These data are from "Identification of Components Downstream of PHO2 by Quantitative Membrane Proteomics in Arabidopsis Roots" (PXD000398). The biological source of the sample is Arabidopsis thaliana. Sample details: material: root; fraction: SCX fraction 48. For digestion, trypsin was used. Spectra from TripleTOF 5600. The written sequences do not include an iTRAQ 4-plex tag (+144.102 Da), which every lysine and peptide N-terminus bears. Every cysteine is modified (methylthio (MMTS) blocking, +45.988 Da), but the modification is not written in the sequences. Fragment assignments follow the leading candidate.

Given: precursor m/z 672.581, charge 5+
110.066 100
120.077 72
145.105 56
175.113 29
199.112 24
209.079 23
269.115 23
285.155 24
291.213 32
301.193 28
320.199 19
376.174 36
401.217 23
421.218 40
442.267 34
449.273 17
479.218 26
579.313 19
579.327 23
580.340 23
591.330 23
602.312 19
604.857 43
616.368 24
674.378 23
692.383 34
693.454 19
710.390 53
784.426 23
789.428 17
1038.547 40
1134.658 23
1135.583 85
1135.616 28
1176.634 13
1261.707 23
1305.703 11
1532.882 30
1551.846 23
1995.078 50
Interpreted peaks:
401.217 y3
421.218 b2
591.330 b4
604.857 b8^2
674.378 b5-18
692.383 b5
789.428 b6
1038.547 y10
1135.583 y11
1551.846 y15
Hits: {"FELGTPFKPFNQLLGVFPAASSHALPER": "probable"}
Modifications: only the fixed ones
Molecular formula: C153[13C]6H240N38[15N]2O40
Share of listed intensity explained: 28%
Bonds covered: 9 of 27
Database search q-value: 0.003
Observed mass: 3357.869 Da